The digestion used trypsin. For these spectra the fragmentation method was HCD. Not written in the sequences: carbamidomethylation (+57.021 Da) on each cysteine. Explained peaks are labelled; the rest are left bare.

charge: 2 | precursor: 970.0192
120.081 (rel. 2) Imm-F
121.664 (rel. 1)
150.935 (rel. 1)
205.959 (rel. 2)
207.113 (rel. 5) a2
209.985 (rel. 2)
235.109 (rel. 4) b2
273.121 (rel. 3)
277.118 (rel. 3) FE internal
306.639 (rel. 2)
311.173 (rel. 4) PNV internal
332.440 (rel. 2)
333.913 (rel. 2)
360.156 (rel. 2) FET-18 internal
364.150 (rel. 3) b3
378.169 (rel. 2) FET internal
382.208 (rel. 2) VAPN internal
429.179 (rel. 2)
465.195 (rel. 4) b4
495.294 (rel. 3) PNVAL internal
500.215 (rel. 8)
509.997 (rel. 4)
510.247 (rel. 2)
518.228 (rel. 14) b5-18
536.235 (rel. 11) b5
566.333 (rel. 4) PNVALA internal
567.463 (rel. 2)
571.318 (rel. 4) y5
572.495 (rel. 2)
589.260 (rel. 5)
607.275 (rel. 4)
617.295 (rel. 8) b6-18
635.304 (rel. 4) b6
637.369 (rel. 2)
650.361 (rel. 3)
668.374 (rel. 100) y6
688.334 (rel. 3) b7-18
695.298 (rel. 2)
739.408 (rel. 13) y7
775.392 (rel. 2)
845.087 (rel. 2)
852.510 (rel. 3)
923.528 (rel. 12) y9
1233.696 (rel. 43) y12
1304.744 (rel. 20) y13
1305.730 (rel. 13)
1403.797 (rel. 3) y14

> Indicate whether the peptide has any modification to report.
No, none to report.

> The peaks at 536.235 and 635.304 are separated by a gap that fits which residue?
The residue mass of valine (V) is 99.068, which matches the gap of 99.069.

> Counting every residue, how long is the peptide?
Peptide length = 19 residues.

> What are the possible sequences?
SFETAVAPNVALAPPAQQK
Match confidence: almost certain

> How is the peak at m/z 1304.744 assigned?
What appears at m/z 1304.744 is y13, namely the last 13 residues (APNVALAPPAQQK), charge 1+.

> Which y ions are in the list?
y5, y6, y7, y9, y12, y13 and y14.

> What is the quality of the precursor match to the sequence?
The calculated value is m/z 970.0178, and the resulting error is +1.4 ppm.